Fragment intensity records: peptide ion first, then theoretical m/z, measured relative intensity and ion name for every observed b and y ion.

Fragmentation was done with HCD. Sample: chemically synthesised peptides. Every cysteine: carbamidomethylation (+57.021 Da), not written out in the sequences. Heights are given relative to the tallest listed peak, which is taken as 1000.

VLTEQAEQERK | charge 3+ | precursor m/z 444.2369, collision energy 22
147.1128 | 2 (y1)
152.1106 | 3 (y2++)
213.1598 | 96 (b2)
280.6612 | 3 (y4++)
303.2139 | 8 (y2)
314.2074 | 5 (b3)
345.1825 | 1 (y5++)
380.7010 | 3 (y6++)
443.2500 | 1 (b4)
444.7303 | 34 (y7++)
509.2516 | 43 (y8++)
559.7755 | 1000 (y9++)
571.3086 | 1 (b5)
592.7990 | 1 (b10++)
616.3175 | 252 (y10++)
642.3457 | 1 (b6)
689.3577 | 7 (y5)
760.3948 | 11 (y6)
888.4534 | 8 (y7)
1017.4960 | 1 (y8)

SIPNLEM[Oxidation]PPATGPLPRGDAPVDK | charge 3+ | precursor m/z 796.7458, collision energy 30
147.1128 | 51 (y1)
201.1234 | 26 (b2)
262.1397 | 101 (y2)
361.2082 | 4 (y3)
412.2191 | 4 (b4)
458.2609 | 53 (y4)
477.7538 | 4 (y9++)
525.3031 | 6 (b5)
529.2980 | 109 (y5)
582.8222 | 5 (y11++)
611.3329 | 29 (y12++)
661.8568 | 26 (y13++)
697.3754 | 15 (y14++)
701.3464 | 3 (y7)
745.9017 | 159 (y15++)
794.4281 | 1000 (y16++)
857.4476 | 7 (y8)
867.9458 | 169 (y17++)
932.4671 | 92 (y18++)
954.5003 | 26 (y9)
989.0092 | 63 (y19++)
1046.0306 | 27 (y20++)
1094.5570 | 49 (y21++)
1164.6372 | 20 (y11)
1221.6586 | 39 (y12)
1322.7063 | 22 (y13)
1393.7434 | 12 (y14)
1490.7961 | 22 (y15)
1587.8489 | 36 (y16)

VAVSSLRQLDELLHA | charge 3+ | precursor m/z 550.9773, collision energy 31
171.1128 | 505 (b2)
227.1139 | 392 (y2)
270.1812 | 72 (b3)
604.3433 | 77 (y10++)
647.8593 | 188 (y11++)
691.3754 | 765 (y12++)
740.9095 | 1000 (y13++)
776.4281 | 685 (y14++)
841.4890 | 286 (b8)

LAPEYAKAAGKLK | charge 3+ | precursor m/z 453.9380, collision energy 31
147.1128 | 107 (y1)
185.1284 | 261 (b2)
258.6788 | 9 (y5++)
260.1969 | 80 (y2)
294.1974 | 40 (y6++)
358.2449 | 16 (y7++)
388.2918 | 9 (y3)
393.7634 | 19 (y8++)
445.3133 | 67 (y4)
475.2951 | 183 (y9++)
516.3504 | 94 (y5)
539.8164 | 149 (y10++)
550.8086 | 9 (b11++)
587.3875 | 139 (y6)
588.3428 | 1000 (y11++)
623.8613 | 164 (y12++)
715.4825 | 59 (y7)
786.5196 | 66 (y8)
949.5829 | 84 (y9)
1078.6255 | 27 (y10)

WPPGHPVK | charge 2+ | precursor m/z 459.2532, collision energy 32
147.1128 | 388 (y1)
246.1812 | 74 (y2)
284.1393 | 95 (b2)
317.6872 | 97 (y6++)
343.2340 | 301 (y3)
366.2136 | 498 (y7++)
480.2929 | 55 (y4)
537.3143 | 62 (y5)
575.2725 | 12 (b5)
634.3671 | 1000 (y6)
731.4199 | 348 (y7)

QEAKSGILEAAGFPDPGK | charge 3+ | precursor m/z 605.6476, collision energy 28
147.1128 | 29 (y1)
204.1343 | 51 (y2)
257.1370 | 45 (y5++)
258.1085 | 59 (b2)
301.1870 | 1000 (y3)
329.1456 | 29 (b3)
330.6712 | 38 (y6++)
357.6927 | 10 (b7++)
394.7005 | 7 (y8++)
414.2347 | 45 (b8++)
416.2140 | 29 (y4)
430.2191 | 30 (y9++)
478.7560 | 107 (b9++)
513.2667 | 662 (y5)
514.2745 | 259 (b10++)
549.7931 | 29 (b11++)
578.3038 | 53 (b12++)
601.2940 | 10 (b6)
660.3351 | 170 (y6)
714.3781 | 95 (b7)
717.3566 | 764 (y7)
779.4172 | 46 (y16++)
788.3937 | 474 (y8)
827.4622 | 54 (b8)
859.4308 | 366 (y9)
956.5048 | 44 (b9)
988.4734 | 151 (y10)
1027.5419 | 21 (b10)
1101.5575 | 21 (y11)
1155.6005 | 33 (b12)

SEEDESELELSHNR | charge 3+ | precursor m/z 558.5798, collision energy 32
175.1190 | 332 (y1)
217.0819 | 1000 (b2)
257.1300 | 113 (y4++)
289.1619 | 172 (y2)
378.1934 | 104 (y6++)
426.2208 | 252 (y3)
434.7354 | 160 (y7++)
461.1514 | 110 (b4)
513.2528 | 761 (y4)
542.7727 | 336 (y9++)
607.2940 | 223 (y10++)
626.3369 | 564 (y5)
664.8075 | 208 (y11++)
729.3288 | 625 (y12++)
755.3795 | 543 (y6)
868.4636 | 319 (y7)
997.5061 | 110 (y8)
1084.5382 | 116 (y9)